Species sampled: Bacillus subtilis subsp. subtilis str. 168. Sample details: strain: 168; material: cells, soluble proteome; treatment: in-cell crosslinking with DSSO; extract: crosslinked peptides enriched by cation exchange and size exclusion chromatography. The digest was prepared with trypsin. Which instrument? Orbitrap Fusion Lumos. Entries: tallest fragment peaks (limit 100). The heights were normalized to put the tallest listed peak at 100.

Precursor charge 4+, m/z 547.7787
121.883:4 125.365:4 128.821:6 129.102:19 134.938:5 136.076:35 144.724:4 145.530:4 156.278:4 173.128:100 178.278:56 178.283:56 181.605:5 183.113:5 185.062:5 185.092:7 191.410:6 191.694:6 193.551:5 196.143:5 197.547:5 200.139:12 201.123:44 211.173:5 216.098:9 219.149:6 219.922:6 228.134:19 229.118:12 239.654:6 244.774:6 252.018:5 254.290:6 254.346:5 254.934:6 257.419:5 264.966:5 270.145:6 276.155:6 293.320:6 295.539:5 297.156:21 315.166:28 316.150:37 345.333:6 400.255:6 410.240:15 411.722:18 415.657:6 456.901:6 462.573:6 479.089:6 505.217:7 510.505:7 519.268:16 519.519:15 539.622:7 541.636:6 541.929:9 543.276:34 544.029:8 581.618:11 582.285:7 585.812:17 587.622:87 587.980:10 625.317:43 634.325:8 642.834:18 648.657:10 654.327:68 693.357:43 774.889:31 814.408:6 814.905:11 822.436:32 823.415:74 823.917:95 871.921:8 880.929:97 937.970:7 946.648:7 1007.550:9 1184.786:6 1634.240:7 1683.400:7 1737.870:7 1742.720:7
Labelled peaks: y2 +EK at 276.155, y7 at 822.436, y7++ at 411.722, y9 +GK at 1007.550, y10++ +Y at 585.812, y11++ +N at 642.834, y12++ +T at 693.357, y12+++ at 462.573, y13++ +Y at 774.889, y14++ +P at 823.415, y15++ +D at 880.929, y15+++ at 587.622, y16+++ +I at 625.317, y17+++ +S at 654.327, y18++++ +I at 519.268, b3 +GGI at 228.134, b4 +S at 315.166, b6 +ID at 543.276, y1-H2O at 129.102, y11-NH3++ at 634.325, y14-H2O++ at 814.408, y14-NH3++ at 814.905, y15-H2O++ at 871.921, b4-H2O at 297.156, b5-H2O at 410.240, a3 at 200.139, internal-IS-CO at 173.128, internal-IS-H2O at 183.113, internal-IS at 201.123, internal-TN at 216.098, internal-ID at 229.118, internal-SID at 316.150, imm(Y) at 136.076, y18++++ isotope at 519.519, y14++ isotope at 823.917
First choice: GGISIDPYTNYGKPGTKYEK [almost certain]
Molecular formula: C99H150N24O32
Intensity explained: 72%
Bond coverage: 12 of 19
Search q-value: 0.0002
Source protein: NADPH-dependent 7-cyano-7-deazaguanine reductase (queF, O31678)
Position in protein: 127-146
Taxon: Bacillus subtilis
Measured neutral mass: 2187.086 Da